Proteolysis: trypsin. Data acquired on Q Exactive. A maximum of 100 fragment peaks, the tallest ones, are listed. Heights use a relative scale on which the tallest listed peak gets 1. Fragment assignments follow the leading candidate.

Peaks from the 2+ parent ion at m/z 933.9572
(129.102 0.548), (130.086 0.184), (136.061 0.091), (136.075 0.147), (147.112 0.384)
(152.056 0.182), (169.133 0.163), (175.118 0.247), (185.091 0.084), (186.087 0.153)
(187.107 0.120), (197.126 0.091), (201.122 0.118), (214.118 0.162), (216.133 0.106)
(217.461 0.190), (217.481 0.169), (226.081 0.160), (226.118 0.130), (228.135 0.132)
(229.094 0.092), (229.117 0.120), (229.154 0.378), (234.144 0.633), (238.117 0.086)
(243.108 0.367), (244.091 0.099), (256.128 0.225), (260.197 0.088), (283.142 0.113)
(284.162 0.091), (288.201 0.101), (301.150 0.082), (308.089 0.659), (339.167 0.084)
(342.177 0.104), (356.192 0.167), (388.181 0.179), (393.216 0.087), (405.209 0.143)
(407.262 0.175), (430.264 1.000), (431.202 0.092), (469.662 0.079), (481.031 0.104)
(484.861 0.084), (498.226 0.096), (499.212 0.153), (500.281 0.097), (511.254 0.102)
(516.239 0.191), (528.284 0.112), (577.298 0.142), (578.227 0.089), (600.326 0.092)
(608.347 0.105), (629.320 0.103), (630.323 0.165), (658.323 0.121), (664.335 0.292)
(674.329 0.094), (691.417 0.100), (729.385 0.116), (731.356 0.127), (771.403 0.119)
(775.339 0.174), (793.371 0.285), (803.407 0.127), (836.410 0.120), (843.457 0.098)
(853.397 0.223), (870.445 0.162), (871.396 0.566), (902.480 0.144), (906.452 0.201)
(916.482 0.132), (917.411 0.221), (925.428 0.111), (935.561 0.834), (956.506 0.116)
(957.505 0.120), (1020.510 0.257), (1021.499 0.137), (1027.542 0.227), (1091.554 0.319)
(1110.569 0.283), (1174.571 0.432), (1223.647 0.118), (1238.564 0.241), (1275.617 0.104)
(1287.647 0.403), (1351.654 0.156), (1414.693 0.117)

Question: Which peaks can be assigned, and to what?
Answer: y1 +K = 147.112, y2 +S = 234.144, y4 +PV = 430.264, y5 +M(ox) = 577.298, y6 +S = 664.335, y7 +E = 793.371, y8 +L = 906.452, y11 +M(ox)AN = 1238.564, y12 +L = 1351.654, b4 = 388.181, b5 +Q = 516.239, b6 +L = 629.320, y1-H2O = 129.102, y1-NH3 = 130.086, y2-H2O = 216.133, y9-CH4SO = 956.506, y10-CH4SO = 1027.542, y11-CH4SO = 1174.571, y12-CH4SO = 1287.647, y13-H2O^2 = 731.356, b3-H2O = 256.128, b5-H2O = 498.226, b5-NH3 = 499.212, precursor-NH3^2 = 925.428, internal-SVN = 301.150, internal-VNQ = 342.177, internal-NQL = 356.192, y9-CH4SO+i = 957.505

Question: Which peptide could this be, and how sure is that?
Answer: SSVNQLM(ox)ANLESM(ox)PVSK [fairly high, 90%]

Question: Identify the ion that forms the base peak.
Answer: Peak at m/z 430.264, assigned y4: the last 4 residues (PVSK), charge 1+.

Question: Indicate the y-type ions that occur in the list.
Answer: y1, y2, y4, y5, y6, y7, y8, y11 and y12.

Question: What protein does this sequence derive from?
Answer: Calcium-dependent secretion activator 1 isoform X1 (cadpsb, A0AB32TVX8), residues 310 to 326.